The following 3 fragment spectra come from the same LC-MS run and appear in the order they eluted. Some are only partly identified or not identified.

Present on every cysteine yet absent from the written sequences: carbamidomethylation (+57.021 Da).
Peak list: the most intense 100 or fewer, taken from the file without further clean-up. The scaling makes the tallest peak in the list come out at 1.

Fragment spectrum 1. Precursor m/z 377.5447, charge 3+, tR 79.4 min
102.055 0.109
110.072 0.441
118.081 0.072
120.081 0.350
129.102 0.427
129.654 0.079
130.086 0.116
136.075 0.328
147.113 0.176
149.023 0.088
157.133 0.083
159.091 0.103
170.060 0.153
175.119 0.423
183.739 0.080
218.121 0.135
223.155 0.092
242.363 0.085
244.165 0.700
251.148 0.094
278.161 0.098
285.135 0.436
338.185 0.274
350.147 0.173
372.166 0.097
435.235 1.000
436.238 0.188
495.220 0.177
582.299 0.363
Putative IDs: {"FHSPLLPYR isolated at M+1": 0.99}
Bond coverage: 6 of 8; Protein match: Golgi associated kinase 1A (KRBOX1, A0A1D5R1G7); Protein's organism: Macaca mulatta; Observed mass: 1129.612 Da (M+1 peak)
What each peak is: 110.072 immonium H, 120.081 immonium F, 136.075 immonium Y, 175.119 y1, 218.121 y3++, 285.135 b2, 338.185 y2, 372.166 b3, 435.235 y3, 436.238 y3 iso1, 582.299 b5

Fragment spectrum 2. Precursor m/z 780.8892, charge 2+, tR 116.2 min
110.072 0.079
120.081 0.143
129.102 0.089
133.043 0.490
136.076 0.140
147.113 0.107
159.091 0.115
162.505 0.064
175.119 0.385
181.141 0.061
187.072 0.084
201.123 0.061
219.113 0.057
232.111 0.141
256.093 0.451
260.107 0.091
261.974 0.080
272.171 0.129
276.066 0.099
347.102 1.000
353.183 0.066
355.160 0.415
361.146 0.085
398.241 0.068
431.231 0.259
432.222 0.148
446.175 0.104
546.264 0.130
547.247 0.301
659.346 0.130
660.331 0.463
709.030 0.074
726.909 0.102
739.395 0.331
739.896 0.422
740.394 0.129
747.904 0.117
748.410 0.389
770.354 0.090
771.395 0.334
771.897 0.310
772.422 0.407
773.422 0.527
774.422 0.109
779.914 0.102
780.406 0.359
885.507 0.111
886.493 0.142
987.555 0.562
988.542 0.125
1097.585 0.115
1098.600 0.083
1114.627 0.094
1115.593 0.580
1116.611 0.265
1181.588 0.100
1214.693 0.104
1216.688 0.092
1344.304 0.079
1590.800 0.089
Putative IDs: {"ADCVQTLLLDQQ(+0.98)R": 0.60, "ADCVQTLLLDQ(+0.98)QR": 0.40}
Observed mass: 1559.764 Da
What each peak is (first sequence): 133.043 immonium C(cam), 175.119 y1, 187.072 b2, 232.111 internal CV-CO, 260.107 internal CV, 276.066 internal DC, 347.102 b3, 432.222 y3, 446.175 b4, 547.247 y4, 660.331 y5, 770.354 b7-H2O, 773.422 y6, 774.422 y6 iso1, 886.493 y7, 987.555 y8, 1097.585 y9-H2O, 1115.593 y9, 1214.693 y10

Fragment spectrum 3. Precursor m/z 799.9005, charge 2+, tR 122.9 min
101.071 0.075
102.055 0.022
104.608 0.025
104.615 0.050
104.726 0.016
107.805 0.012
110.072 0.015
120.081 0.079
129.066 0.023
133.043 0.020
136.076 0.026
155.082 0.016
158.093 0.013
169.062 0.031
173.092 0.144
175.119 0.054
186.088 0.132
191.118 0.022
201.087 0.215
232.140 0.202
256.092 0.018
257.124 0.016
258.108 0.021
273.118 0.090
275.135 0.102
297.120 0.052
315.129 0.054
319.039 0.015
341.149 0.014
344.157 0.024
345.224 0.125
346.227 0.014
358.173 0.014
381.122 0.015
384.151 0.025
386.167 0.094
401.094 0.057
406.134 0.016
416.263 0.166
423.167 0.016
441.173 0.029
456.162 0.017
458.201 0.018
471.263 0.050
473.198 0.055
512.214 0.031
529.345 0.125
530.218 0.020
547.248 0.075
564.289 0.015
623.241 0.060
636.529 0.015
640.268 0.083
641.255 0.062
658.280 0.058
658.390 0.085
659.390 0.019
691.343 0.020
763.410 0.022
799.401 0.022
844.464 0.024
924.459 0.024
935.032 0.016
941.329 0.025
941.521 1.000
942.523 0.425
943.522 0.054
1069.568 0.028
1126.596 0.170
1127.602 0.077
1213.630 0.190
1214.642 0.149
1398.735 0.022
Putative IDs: {"AEGQSGQPWELALGR": 0.99}
Precursor mass error: +1.0 ppm; Bond coverage: 13 of 14; Observed mass: 1597.786 Da
What each peak is: 101.071 immonium Q, 102.055 immonium E, 158.093 y1-NH3, 173.092 a2, 175.119 y1, 186.088 internal GQ, 201.087 b2, 232.140 y2, 258.108 b3, 273.118 internal GQS, 297.120 internal EGQ-H2O, 315.129 internal EGQ, 345.224 y3, 346.227 y3 iso1, 358.173 a4, 386.167 b4, 416.263 y4, 471.263 y8++, 473.198 b5, 512.214 b6-H2O, 529.345 y5, 530.218 b6, 640.268 b7-H2O, 641.255 b7-NH3, 658.280 b7, 658.390 y6, 659.390 y6 iso1, 691.343 y13-NH3++, 844.464 y7, 941.521 y8, 942.523 y8 iso1, 943.522 y8 iso2, 1069.568 y9, 1126.596 y10, 1127.602 y10 iso1, 1213.630 y11, 1214.642 y11 iso1

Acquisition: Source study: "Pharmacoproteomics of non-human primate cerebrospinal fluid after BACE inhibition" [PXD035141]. Derived from Macaca mulatta. Pharmacoproteomics of rhesus macaque cerebrospinal fluid after a single oral dose of the BACE inhibitor MBI-4 or vehicle, to find in vivo BACE1 substrates. CSF was sampled before dosing and at 12 and 24 h after dosing, with three animals per dose level. Experimental condition: material: cerebrospinal fluid. The protease here was trypsin. Acquisition: HCD on Q Exactive.